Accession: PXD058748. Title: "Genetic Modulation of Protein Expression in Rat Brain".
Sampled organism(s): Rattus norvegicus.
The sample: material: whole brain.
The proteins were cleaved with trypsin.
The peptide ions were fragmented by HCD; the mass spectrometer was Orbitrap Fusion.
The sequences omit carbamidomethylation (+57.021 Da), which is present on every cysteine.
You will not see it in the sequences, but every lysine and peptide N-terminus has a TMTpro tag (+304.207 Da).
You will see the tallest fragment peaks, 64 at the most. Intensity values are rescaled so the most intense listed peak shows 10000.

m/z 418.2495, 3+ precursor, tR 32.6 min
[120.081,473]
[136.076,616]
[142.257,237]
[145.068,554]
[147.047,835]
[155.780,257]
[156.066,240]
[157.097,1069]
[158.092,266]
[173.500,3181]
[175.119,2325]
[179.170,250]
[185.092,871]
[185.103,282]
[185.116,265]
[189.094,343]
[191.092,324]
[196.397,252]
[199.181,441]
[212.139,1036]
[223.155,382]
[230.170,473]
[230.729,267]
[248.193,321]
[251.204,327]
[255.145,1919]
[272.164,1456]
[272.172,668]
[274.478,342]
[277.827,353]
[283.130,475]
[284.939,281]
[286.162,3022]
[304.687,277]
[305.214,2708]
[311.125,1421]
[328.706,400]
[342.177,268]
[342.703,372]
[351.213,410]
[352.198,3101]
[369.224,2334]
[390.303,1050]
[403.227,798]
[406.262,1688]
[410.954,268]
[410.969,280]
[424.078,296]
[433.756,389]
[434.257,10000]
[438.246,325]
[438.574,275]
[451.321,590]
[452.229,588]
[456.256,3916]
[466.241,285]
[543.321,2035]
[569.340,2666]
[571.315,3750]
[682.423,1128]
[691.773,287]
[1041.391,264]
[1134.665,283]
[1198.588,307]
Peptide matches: {"EHLLSPPR": 0.99}
PTMs: only the fixed ones | Molecular formula: C50[13C]7H94N14[15N]2O15 | Monoisotopic mass: 1251.7260 Da | Matched intensity: 67% | Protein match: Shisa family member 7 (Shisa7, D3ZPJ0) | Protein's organism: Rattus norvegicus | Order taken from the database: none
Peak identities:
[120.081,473] <?>
[136.076,616] <?>
[142.257,237] <?>
[145.068,554] <?>
[147.047,835] <?>
[155.780,257] <?>
[156.066,240] <?>
[157.097,1069] <internal SP-28>
[158.092,266] <y1-17>
[173.500,3181] <?>
[175.119,2325] <y1>
[179.170,250] <?>
[185.092,871] <internal SP>
[185.103,282] <?>
[185.116,265] <y3(2+)>
[189.094,343] <?>
[191.092,324] <?>
[196.397,252] <?>
[199.181,441] <?>
[212.139,1036] <?>
[223.155,382] <?>
[230.170,473] <?>
[230.729,267] <?>
[248.193,321] <?>
[251.204,327] <?>
[255.145,1919] <y2-17>
[272.164,1456] <?>
[272.172,668] <y2>
[274.478,342] <?>
[277.827,353] <?>
[283.130,475] <?>
[284.939,281] <?>
[286.162,3022] <b2(2+)>
[304.687,277] <?>
[305.214,2708] <tag ion>
[311.125,1421] <?>
[328.706,400] <?>
[342.177,268] <?>
[342.703,372] <b3(2+)>
[351.213,410] <y3-18>
[352.198,3101] <y3-17>
[369.224,2334] <y3>
[390.303,1050] <?>
[403.227,798] <?>
[406.262,1688] <a1>
[410.954,268] <?>
[410.969,280] <?>
[424.078,296] <?>
[433.756,389] <b5-18(2+)>
[434.257,10000] <b1>
[438.246,325] <y4-18>
[438.574,275] <?>
[451.321,590] <?>
[452.229,588] <?>
[456.256,3916] <y4>
[466.241,285] <?>
[543.321,2035] <a2>
[569.340,2666] <y5>
[571.315,3750] <b2>
[682.423,1128] <y6>
[691.773,287] <?>
[1041.391,264] <?>
[1134.665,283] <?>
[1198.588,307] <?>